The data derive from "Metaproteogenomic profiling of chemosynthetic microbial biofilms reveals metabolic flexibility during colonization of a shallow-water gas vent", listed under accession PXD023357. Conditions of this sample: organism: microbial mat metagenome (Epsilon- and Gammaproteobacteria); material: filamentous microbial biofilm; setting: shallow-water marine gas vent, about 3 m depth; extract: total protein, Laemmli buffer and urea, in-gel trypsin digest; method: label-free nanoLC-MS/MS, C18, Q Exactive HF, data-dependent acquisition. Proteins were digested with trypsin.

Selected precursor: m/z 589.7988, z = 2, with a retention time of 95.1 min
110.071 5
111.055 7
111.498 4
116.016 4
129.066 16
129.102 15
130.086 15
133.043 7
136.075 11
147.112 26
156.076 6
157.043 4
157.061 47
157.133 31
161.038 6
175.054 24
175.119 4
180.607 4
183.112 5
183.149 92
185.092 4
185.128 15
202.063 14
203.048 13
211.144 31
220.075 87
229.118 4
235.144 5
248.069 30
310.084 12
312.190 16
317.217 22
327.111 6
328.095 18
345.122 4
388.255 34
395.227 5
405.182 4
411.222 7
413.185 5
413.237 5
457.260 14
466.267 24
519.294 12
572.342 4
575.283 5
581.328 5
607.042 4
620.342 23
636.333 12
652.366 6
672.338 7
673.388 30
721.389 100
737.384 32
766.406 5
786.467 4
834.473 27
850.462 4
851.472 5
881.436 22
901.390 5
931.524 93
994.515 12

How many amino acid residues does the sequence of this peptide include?
Its length is 11 residues.

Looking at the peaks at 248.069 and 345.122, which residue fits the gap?
For a gap of 97.053, the match is proline (P), with residue mass 97.053.

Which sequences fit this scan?
  C[Carbamidomethyl]SPITTMAGIK	almost certain

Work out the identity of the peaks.
147.112 y1, 317.217 y3, 388.255 y4, 519.294 y5, 620.342 y6, 721.389 y7, 834.473 y8, 931.524 y9, 466.267 y9++, 248.069 b2, 345.122 b3, 129.102 y1-H2O, 130.086 y1-NH3, 457.260 y9-H2O++, 327.111 b3-H2O, 901.390 b9-H2O, 133.043 a1, 220.075 a2, 129.066 int. AG, 183.149 int. PI-CO, 185.092 int. SP, 211.144 int. PI, 312.190 int. PIT, 405.182 int. TTMA, 413.237 int. PITT

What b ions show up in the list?
b2 and b3.